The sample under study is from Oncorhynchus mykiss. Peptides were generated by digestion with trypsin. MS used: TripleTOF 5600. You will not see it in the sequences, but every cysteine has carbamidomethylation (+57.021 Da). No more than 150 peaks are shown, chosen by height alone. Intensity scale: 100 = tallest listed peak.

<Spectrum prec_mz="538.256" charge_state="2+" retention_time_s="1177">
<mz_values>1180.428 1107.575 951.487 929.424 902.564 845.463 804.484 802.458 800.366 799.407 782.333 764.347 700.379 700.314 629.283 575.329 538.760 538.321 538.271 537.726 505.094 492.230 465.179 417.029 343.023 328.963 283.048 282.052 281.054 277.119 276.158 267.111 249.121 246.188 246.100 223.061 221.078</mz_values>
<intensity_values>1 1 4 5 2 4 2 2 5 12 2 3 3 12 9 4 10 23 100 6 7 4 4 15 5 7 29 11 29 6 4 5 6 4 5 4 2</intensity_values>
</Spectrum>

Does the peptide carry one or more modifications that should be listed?
No, there is none to report.

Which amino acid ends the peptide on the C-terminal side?
K = lysine.

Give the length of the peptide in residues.
Peptide length = 9 residues.

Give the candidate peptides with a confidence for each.
FEVAHSEEK, probability 0.99

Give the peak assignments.
a2 at 249.12, y2 at 276.16, b2 at 277.12, y4 at 492.23, y5 at 629.28, y6 at 700.31, b7-H2O at 782.33, y7 at 799.41, b7 at 800.37

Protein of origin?
V-type proton ATPase subunit H (A0A8K9XZ21), residues 50 to 58 (not unique: other genes encoding it, 9).

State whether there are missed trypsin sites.
None were missed.